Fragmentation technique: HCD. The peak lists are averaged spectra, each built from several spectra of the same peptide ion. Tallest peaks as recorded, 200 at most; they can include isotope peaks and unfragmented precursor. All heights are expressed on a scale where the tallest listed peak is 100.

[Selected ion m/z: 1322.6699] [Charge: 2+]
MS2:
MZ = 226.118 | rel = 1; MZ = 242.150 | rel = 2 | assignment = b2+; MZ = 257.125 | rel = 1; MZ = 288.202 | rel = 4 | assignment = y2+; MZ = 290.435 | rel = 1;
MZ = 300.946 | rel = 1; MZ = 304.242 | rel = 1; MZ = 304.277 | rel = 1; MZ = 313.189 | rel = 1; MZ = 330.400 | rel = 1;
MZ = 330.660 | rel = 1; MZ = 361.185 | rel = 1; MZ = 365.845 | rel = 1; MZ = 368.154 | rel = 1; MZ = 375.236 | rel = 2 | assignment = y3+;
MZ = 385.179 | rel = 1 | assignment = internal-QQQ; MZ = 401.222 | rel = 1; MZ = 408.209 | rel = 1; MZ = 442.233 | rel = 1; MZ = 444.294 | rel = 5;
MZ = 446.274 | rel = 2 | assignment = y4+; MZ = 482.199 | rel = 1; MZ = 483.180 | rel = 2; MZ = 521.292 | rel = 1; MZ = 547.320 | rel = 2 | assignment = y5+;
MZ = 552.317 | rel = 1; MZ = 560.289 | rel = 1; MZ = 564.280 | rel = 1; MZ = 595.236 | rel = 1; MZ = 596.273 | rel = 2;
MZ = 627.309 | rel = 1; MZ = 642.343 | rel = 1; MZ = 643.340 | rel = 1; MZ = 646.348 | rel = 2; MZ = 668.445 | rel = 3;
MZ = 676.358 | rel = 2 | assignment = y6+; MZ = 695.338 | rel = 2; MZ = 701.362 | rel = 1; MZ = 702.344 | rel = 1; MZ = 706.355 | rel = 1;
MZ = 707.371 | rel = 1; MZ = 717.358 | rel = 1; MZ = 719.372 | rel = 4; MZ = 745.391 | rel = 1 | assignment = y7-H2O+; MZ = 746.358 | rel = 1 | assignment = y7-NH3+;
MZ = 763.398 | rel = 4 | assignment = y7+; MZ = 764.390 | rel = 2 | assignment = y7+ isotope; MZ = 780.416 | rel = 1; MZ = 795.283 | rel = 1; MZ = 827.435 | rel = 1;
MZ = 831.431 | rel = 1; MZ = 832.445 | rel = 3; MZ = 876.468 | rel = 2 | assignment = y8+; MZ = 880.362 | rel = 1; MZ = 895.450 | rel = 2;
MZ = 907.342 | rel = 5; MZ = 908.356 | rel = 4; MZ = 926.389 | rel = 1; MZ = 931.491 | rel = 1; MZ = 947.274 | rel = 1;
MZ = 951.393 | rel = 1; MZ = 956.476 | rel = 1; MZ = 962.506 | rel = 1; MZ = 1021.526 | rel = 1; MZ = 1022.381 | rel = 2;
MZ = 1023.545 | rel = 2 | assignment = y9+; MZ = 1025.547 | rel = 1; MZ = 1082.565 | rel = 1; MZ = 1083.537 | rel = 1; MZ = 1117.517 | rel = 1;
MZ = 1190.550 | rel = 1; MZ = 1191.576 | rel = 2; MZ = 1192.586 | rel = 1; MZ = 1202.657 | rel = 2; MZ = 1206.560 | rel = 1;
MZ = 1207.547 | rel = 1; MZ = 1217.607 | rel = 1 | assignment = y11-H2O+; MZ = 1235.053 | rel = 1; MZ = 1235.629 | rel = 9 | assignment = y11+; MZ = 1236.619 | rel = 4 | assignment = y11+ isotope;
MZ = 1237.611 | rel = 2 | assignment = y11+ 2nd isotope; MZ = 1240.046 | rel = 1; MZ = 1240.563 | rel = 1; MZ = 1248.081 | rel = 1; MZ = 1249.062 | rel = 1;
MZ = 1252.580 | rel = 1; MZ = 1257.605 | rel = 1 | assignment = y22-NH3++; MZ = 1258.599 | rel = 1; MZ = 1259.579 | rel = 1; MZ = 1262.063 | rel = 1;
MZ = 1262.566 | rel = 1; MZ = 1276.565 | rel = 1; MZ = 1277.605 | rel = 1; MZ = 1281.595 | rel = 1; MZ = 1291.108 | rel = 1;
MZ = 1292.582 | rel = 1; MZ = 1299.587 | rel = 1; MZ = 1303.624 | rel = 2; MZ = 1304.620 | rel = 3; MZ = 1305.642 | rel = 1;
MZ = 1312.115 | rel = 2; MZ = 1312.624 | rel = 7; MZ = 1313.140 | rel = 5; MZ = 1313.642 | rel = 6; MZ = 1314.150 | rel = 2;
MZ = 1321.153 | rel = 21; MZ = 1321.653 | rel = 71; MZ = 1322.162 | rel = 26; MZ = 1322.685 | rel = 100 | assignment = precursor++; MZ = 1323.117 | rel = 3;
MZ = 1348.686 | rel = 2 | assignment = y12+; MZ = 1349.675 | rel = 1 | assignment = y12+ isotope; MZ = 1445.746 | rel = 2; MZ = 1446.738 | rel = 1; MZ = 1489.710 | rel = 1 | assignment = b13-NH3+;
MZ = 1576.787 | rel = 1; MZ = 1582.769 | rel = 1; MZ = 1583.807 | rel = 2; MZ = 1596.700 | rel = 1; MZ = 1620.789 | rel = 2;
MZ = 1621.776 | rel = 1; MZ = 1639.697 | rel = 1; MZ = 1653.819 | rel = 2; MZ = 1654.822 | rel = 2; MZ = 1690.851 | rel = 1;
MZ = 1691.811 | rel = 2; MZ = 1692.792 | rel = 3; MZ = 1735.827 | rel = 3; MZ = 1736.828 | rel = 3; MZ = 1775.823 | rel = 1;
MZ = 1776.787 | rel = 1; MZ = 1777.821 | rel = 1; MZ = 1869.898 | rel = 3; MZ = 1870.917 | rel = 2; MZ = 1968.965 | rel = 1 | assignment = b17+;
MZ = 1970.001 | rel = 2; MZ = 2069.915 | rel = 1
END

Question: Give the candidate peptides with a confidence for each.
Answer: IQQQQDIDNGRLPDFISETASIR [99%]

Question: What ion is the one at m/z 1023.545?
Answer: The peak at m/z 1023.545 belongs to y9+, i.e. the last 9 residues (FISETASIR), charge 1+.

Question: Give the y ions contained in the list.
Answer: y2, y3, y4, y5, y6, y7, y8, y9, y11 and y12.